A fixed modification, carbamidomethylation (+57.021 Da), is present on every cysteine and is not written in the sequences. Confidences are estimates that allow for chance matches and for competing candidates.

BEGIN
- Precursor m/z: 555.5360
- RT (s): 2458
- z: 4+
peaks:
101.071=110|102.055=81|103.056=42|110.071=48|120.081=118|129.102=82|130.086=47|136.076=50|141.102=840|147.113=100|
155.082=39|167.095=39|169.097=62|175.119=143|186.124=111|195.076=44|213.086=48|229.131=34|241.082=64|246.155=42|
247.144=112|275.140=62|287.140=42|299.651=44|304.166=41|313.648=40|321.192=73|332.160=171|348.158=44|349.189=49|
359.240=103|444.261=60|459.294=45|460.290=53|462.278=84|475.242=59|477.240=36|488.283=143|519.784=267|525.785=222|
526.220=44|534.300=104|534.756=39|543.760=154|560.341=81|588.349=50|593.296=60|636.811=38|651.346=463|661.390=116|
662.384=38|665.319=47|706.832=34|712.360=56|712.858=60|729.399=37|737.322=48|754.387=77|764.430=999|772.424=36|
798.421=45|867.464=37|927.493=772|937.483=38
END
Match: PGLWHHQTEVSGTQTTAQLK
Confidence in the match: very likely, 90%
Mods: none; Elemental formula: C97H151N29O31; Calculated monoisotopic mass: 2218.1131 Da; Precursor mass error: +0.8 ppm; Share of listed intensity explained: 16%; Cleavages seen: 9 of 19; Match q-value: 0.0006; Protein match: Neuronal cell adhesion molecule (NRCAM, Q92823); Protein positions: 691-710; Neutral mass: 2218.115 Da
Identified fragments: 147.113 [y(1)]; 459.294 [y(4)]; 560.341 [y(5)]; 661.390 [y(6)]; 155.082 [b(2)]; 543.760 [b(9)^2+]; 593.296 [b(10)^2+]; 636.811 [b(11)^2+]; 665.319 [b(12)^2+]; 129.102 [y(1)-H2O]; 130.086 [y(1)-NH3]; 772.424 [y(7)-NH3]; 534.756 [b(9)-H2O^2+]; 706.832 [b(13)-H2O^2+]; 101.071 [Imm-Q]; 102.055 [Imm-E]; 110.071 [Imm-H]

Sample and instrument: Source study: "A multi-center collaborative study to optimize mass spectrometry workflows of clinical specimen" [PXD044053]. The sample was prepared from Homo sapiens. The proteins had been digested by trypsin. Frag. method: HCD.